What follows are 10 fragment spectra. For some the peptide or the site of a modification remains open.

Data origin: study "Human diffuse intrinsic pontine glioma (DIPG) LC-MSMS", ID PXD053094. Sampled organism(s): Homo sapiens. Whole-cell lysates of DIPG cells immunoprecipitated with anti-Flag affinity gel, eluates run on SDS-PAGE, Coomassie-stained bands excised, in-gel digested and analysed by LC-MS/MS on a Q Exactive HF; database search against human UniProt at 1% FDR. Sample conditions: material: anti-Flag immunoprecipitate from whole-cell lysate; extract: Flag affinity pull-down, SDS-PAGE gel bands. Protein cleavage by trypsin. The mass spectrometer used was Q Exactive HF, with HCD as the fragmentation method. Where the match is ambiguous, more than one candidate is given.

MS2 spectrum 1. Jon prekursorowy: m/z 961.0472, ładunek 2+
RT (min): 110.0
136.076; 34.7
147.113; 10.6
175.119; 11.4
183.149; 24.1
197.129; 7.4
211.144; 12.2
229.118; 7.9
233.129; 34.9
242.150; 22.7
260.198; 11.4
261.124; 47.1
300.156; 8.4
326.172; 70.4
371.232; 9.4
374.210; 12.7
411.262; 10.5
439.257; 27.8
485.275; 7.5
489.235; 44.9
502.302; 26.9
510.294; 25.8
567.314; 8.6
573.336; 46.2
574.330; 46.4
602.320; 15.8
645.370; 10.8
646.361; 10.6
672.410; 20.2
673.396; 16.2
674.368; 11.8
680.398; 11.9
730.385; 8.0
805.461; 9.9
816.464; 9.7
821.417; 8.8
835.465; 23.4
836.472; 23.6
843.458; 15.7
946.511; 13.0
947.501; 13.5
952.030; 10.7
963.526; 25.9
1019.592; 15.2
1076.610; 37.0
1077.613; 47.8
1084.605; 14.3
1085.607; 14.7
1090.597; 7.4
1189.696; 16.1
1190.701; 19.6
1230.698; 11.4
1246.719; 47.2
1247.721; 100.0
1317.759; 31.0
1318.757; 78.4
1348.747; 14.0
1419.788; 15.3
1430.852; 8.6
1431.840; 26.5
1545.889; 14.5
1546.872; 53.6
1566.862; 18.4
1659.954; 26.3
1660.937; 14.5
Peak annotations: y1 = 175.119, b3 = 242.150, b5 = 502.302, y9++ = 510.294, b6 = 573.336, y6-H2O = 674.368, y7 = 805.461, precursor-H2O++ = 952.030, y9 = 1019.592, y12 = 1348.747, y13 = 1419.788, y14 = 1566.862
Rank 1: AAVIFADTLTLLFEGIAR
Estimated confidence: probable
PTMs: none
Molecular formula: C90H145N21O25
Measured neutral mass: 1920.080 Da

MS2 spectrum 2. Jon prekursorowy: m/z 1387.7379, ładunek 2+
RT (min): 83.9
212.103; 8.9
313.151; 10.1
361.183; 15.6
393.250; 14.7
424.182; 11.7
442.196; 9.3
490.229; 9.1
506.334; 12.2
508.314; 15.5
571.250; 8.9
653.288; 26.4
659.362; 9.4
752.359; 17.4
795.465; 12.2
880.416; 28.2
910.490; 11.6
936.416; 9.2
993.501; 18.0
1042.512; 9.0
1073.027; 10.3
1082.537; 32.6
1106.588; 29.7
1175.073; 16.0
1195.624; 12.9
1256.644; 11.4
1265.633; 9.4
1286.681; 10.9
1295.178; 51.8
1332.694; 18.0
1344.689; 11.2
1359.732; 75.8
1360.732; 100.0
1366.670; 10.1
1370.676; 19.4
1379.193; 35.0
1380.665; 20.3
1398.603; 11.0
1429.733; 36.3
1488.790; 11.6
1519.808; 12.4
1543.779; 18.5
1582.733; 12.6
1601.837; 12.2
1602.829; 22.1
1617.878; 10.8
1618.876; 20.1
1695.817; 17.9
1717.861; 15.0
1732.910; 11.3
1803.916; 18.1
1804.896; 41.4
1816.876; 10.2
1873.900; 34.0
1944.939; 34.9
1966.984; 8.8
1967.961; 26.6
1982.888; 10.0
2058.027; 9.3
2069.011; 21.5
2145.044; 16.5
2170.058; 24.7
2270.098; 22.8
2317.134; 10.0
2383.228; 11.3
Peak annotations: y3 = 393.250, y4 = 506.334, y11 = 1256.644, b12 = 1332.694, precursor-NH3++ = 1379.193, b15 = 1617.878, b15 iso1 = 1618.876
Rank 1: SVPNTPLRPNQQSVVNSSFSELFVK
Estimated confidence: uncertain
Measured neutral mass: 2773.461 Da

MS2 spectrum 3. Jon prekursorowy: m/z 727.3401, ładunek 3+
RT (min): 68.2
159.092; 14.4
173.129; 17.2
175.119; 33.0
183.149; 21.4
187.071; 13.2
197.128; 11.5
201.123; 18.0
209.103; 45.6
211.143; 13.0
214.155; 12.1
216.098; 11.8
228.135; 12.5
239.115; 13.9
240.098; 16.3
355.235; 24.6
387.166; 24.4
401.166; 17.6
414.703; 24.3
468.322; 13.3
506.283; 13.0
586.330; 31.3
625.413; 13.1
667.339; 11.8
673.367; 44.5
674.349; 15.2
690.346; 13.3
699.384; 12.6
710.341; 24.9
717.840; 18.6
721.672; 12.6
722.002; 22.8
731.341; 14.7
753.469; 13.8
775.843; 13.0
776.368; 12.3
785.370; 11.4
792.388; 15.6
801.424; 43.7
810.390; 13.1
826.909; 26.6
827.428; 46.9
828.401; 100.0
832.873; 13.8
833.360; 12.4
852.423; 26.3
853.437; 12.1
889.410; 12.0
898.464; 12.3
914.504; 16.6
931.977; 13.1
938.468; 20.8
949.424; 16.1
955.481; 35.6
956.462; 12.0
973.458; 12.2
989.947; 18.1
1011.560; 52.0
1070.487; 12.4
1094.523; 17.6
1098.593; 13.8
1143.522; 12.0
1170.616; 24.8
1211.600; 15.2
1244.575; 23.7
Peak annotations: b2 = 240.098, b3 = 387.166, y6 = 690.346, y12++ = 710.341, y9 = 1070.487
Rank 1: [Gln->pyro-Glu]-QQFLNM[Oxidation]TTFDHQNSENVK
Estimated confidence: probable
PTMs: cyclisation to pyroglutamate on the N-terminus and oxidation on M6
Molecular formula: C93H138N26O33S
Measured neutral mass: 2178.998 Da

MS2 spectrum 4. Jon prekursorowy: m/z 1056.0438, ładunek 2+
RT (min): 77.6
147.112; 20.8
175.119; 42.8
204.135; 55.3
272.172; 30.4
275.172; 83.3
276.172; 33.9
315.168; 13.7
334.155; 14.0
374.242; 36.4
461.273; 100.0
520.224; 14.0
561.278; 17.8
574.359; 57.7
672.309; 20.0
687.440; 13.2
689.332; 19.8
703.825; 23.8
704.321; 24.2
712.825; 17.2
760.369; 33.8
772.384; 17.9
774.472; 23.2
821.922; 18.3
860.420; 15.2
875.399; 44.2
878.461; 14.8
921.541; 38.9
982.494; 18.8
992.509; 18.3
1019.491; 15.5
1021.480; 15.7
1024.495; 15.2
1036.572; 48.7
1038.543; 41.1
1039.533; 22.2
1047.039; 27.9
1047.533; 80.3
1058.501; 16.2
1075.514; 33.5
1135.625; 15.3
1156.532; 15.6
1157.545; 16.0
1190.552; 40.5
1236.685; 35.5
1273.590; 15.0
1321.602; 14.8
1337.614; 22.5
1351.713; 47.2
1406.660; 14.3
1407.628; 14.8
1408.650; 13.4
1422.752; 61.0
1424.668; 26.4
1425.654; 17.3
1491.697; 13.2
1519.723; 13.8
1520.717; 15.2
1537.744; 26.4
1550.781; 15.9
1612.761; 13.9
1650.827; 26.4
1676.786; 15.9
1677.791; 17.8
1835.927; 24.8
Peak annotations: y1 = 147.112, y2 = 204.135, y3 = 275.172, b2 = 276.172, int(SVAG) = 315.168, y4 = 374.242, y5 = 461.273, b5 = 561.278, y6 = 574.359, b6-NH3 = 672.309, y7 = 687.440, b6 = 689.332, b13-H2O++ = 703.825, b13-NH3++ = 704.321, b13++ = 712.825, b7 = 760.369, y8 = 774.472, b16-H2O++ = 860.420, b8 = 875.399, y9 = 921.541, y19++ = 982.494, y10 = 1036.572, precursor-H2O++ = 1047.039, precursor-NH3++ = 1047.533, b10-NH3 = 1058.501, b10 = 1075.514, y11 = 1135.625, b11 = 1190.552, y12 = 1236.685, b12 = 1337.614, y13 = 1351.713, b13-H2O = 1406.660, b13-NH3 = 1407.628, y14 = 1422.752, b13 = 1424.668, b14-H2O = 1519.723, b14-NH3 = 1520.717, b14 = 1537.744, y15 = 1550.781, b15 = 1650.827, y18 = 1835.927
Rank 1: FKGNNQADTVDFSIISVAGK
Estimated confidence: secure
PTMs: none
Molecular formula: C93H147N25O31
Measured neutral mass: 2110.073 Da

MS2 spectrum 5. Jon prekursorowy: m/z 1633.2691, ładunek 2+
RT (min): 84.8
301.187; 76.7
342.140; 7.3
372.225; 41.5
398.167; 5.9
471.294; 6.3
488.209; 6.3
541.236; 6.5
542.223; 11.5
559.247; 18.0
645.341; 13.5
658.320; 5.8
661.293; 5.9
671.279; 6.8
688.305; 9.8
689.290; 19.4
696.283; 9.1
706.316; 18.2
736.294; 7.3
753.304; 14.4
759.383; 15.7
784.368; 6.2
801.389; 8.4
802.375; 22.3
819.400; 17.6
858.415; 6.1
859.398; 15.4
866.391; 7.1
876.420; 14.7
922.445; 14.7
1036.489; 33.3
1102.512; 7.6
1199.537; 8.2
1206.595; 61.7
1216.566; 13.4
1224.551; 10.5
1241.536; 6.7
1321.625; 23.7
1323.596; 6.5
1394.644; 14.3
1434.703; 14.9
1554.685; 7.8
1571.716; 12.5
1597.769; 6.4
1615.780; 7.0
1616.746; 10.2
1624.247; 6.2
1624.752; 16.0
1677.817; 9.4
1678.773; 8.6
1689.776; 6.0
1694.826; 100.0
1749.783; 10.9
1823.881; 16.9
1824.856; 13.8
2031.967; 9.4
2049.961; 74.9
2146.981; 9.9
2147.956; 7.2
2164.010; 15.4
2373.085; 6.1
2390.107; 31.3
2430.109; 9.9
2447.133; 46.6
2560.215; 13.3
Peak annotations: y3 = 301.187, b4-H2O = 342.140, y4 = 372.225, int(GPEN) = 398.167, y5 = 471.294, b5 = 488.209, b6-H2O = 541.236, b6-NH3 = 542.223, b6 = 559.247, y6 = 645.341, b7-H2O = 688.305, b7-NH3 = 689.290, int(PENPEE) = 696.283, b7 = 706.316, y7 = 759.383, b8-H2O = 801.389, b8-NH3 = 802.375, b8 = 819.400, b9-H2O = 858.415, b9-NH3 = 859.398, b9 = 876.420, y8 = 922.445, y9 = 1036.489, b11 = 1102.512, b12-NH3 = 1199.537, y11 = 1206.595, b12 = 1216.566, y12 = 1321.625, y13 = 1434.703, b15-NH3 = 1554.685, b15 = 1571.716, y14 = 1597.769, precursor-H2O++ = 1624.247, precursor-NH3++ = 1624.752, y15 = 1694.826, y16 = 1823.881, y18-H2O = 2031.967, y18 = 2049.961, y19-NH3 = 2146.981, y19 = 2164.010, y21-NH3 = 2373.085, y21 = 2390.107, y22-NH3 = 2430.109, y22 = 2447.133, y23 = 2560.215
Rank 1: NSSAQAFLGPENPEEPYLDGINYNC[Propionamide]VAPGK
Estimated confidence: secure
PTMs: propionamide on C25
Molecular formula: C143H213N37O49S
Measured neutral mass: 3264.524 Da

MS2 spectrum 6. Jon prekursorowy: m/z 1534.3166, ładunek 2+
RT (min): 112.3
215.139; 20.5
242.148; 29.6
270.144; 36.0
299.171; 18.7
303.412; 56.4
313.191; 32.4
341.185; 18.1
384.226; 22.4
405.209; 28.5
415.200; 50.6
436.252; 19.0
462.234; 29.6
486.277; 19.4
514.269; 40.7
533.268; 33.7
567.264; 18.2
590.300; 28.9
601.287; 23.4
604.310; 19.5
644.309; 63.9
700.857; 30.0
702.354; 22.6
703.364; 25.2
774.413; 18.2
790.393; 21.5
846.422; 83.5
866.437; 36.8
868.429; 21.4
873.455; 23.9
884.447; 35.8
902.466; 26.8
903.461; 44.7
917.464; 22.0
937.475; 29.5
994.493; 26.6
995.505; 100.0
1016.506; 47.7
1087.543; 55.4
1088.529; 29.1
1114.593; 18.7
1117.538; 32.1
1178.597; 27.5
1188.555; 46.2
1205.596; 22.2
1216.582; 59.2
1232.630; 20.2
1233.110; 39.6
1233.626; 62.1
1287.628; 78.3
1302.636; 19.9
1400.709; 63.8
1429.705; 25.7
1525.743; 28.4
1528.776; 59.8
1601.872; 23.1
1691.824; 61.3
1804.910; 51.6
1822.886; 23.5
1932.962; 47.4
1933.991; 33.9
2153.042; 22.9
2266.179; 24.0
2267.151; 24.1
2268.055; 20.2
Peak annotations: int(LNA) = 299.171, int(LQAA) = 384.226, b4 = 415.200, int(YLQG) = 462.234, a5 = 486.277, b5 = 514.269, int(QYLQ) = 533.268, b7 = 702.354, b9-H2O = 884.447, b9 = 902.466, b10 = 1016.506, b11 = 1087.543, b12 = 1216.582, b13 = 1287.628, b14 = 1400.709, b15 = 1528.776, b16 = 1691.824, b17 = 1804.910, b18 = 1932.962, b20 = 2153.042
Rank 1: VPSMVSTSLNAEALQYLQGYLQAASVTLL
Estimated confidence: uncertain
Lower-ranked matches: PVSMVSTSLNAEALQYLQGYLQAASVTLL [uncertain]
The peaks leave doubt about the order of one residue pair.
Measured neutral mass: 3066.619 Da

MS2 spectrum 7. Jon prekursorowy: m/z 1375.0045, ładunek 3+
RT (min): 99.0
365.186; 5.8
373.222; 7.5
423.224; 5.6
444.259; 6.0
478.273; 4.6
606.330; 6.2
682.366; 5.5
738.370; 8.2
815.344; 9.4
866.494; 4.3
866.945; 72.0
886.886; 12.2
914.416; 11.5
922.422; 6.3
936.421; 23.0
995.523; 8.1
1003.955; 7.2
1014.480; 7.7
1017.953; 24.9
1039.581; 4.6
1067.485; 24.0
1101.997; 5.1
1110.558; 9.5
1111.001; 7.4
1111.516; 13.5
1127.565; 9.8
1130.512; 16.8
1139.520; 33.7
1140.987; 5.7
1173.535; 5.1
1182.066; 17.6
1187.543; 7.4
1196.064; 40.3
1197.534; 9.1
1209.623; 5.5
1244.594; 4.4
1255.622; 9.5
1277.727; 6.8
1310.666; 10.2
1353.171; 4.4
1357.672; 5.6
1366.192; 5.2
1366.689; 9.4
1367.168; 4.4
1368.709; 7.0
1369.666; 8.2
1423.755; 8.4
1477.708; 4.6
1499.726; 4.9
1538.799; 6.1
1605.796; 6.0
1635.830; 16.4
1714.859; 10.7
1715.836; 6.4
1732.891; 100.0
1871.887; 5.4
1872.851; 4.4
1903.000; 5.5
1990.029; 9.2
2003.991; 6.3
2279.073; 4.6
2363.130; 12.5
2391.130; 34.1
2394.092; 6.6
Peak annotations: y3 = 365.186, int(LPPD) = 423.224, y4 = 478.273, y5 = 606.330, b7 = 815.344, y7 = 866.494, y15++ = 866.945, b15++ = 886.886, b8 = 914.416, b16++ = 936.421, y8 = 995.523, b17++ = 1017.953, b18++ = 1067.485, b19-H2O++ = 1101.997, y9 = 1110.558, b19++ = 1111.001, b20-H2O++ = 1130.512, b20++ = 1139.520, b21-NH3++ = 1187.543, b21++ = 1196.064, y10 = 1209.623, b22++ = 1244.594, y11 = 1310.666, y12 = 1423.755, y13 = 1538.799, y14 = 1635.830, y15-H2O = 1714.859, y15-NH3 = 1715.836, y15 = 1732.891, y17 = 1903.000, y18 = 1990.029, b21 = 2391.130
Rank 1: AESGWFHVEEDRNTNVYVSGLPPDITVDEFIQLMSK
Estimated confidence: secure
PTMs: none
Molecular formula: C184H276N46O60S
Measured neutral mass: 4121.992 Da

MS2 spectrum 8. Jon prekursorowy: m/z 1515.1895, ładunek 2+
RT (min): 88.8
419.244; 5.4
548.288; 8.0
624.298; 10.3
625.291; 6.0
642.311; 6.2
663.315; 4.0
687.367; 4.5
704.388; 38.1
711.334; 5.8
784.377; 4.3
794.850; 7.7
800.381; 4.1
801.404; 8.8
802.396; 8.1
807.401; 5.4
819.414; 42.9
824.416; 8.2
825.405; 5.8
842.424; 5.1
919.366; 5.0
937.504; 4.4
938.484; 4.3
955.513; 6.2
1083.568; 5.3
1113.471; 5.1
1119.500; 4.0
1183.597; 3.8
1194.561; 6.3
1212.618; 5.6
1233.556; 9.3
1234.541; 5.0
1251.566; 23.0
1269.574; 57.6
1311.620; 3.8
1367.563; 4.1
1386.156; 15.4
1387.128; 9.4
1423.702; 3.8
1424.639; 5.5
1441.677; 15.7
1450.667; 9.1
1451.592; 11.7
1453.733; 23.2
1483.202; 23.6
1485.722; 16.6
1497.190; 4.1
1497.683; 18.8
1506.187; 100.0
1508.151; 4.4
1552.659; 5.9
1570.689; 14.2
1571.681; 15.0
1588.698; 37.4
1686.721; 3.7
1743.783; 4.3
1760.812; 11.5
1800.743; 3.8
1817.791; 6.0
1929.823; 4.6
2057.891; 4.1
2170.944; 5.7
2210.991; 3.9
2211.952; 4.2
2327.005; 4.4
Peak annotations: y3 = 419.244, y4 = 548.288, b6-H2O = 624.298, b6-NH3 = 625.291, b6 = 642.311, y5-NH3 = 687.367, y5 = 704.388, b7-H2O = 711.334, y13++ = 794.850, y6-H2O = 801.404, y6-NH3 = 802.396, y6 = 819.414, b8-H2O = 824.416, b8-NH3 = 825.405, b8 = 842.424, b9-H2O = 937.504, b9-NH3 = 938.484, b9 = 955.513, b10 = 1083.568, b11 = 1212.618, y10-H2O = 1251.566, y10 = 1269.574, y11-NH3 = 1367.563, y24++ = 1386.156, b13-NH3 = 1424.639, b13 = 1441.677, y25++ = 1450.667, precursor-H2O++ = 1506.187, y13-H2O = 1570.689, y13-NH3 = 1571.681, y13 = 1588.698, y14-NH3 = 1686.721, b16-NH3 = 1743.783, b16 = 1760.812, y15-NH3 = 1800.743, y15 = 1817.791, y18-NH3 = 2170.944, b20 = 2210.991
Rank 1: EEVGNISILQENDFGDFGMDDREIMR
Estimated confidence: secure
PTMs: none
Molecular formula: C127H197N35O47S2
Measured neutral mass: 3028.364 Da

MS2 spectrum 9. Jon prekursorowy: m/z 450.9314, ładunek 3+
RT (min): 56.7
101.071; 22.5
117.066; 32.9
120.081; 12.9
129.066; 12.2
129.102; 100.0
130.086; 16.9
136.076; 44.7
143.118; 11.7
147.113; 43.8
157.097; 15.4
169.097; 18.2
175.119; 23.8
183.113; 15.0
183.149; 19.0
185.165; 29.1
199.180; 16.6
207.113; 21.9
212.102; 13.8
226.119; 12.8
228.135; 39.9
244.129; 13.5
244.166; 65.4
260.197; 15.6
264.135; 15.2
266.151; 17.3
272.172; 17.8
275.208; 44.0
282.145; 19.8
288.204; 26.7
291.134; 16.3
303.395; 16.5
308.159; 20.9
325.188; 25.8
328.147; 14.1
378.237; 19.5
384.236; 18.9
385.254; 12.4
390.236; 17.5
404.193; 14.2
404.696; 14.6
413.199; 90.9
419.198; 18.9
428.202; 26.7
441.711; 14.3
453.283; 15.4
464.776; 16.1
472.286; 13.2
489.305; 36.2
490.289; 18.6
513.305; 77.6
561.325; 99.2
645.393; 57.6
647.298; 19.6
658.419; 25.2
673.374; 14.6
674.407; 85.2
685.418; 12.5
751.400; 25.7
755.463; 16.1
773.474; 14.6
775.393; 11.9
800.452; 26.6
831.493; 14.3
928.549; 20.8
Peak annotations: imm(Q) = 101.071, b2-H2O++ = 120.081, y1-H2O = 129.102, y1-NH3 = 130.086, y1 = 147.113, y2 = 244.166, b6-NH3++ = 325.188, y4 = 472.286
Rank 1: KQSPPKNVVEPK
Estimated confidence: uncertain
Measured neutral mass: 1349.772 Da

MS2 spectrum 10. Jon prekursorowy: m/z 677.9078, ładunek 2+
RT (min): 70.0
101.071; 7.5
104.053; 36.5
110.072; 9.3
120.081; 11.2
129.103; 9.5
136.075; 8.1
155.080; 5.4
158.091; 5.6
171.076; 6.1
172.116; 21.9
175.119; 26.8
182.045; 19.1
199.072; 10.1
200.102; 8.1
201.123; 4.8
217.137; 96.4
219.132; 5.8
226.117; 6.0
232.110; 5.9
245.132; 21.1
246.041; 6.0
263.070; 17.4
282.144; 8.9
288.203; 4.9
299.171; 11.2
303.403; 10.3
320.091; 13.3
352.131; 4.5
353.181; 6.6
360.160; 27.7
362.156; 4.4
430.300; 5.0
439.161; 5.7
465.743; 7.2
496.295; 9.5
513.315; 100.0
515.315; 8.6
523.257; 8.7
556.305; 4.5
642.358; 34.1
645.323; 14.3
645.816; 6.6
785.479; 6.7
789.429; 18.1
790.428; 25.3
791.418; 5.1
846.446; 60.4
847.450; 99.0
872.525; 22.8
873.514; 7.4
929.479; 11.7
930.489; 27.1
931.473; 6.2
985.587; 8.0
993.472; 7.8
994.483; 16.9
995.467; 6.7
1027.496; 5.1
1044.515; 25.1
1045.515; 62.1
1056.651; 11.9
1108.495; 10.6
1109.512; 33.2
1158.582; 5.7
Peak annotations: a1 = 101.071, y1-H2O = 129.103, b2 = 200.102, y2-NH3 = 201.123, b3-NH3 = 282.144, b3 = 299.171, b4-NH3 = 353.181, y4 = 430.300, y8 = 785.479, y9 = 872.525, y10 = 985.587, y11 = 1056.651
Rank 1: QAVAISGGQILVAK
Estimated confidence: probable
PTMs: none
Molecular formula: C60H107N17O18
Measured neutral mass: 1353.801 Da